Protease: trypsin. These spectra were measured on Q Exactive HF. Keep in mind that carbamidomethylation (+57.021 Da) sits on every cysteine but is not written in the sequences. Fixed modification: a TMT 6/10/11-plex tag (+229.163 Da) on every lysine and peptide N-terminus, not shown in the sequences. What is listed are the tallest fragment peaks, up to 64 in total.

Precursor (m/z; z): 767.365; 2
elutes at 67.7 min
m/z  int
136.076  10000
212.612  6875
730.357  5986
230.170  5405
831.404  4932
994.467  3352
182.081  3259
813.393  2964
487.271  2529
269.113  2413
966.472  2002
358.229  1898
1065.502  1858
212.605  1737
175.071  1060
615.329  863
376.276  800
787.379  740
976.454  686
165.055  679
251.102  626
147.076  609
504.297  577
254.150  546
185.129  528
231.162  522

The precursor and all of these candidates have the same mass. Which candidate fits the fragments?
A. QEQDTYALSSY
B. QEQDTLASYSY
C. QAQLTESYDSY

Answer: A
In terms of matched b and y ions, the counts are 9 for A, 7 for B and 3 for C.

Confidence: 99%
Fragment ions:
immonium Y	136.076
internal SS-CO	147.076
internal SS	175.071
y1	182.081
internal AL	185.129
tag ion	230.170
y2-H2O	251.102
y2	269.113
b1	358.229
b2	487.271
b3	615.329
b4	730.357
b5-H2O	813.393
b5	831.404
a6	966.472
b6-H2O	976.454
b6	994.467
b7	1065.502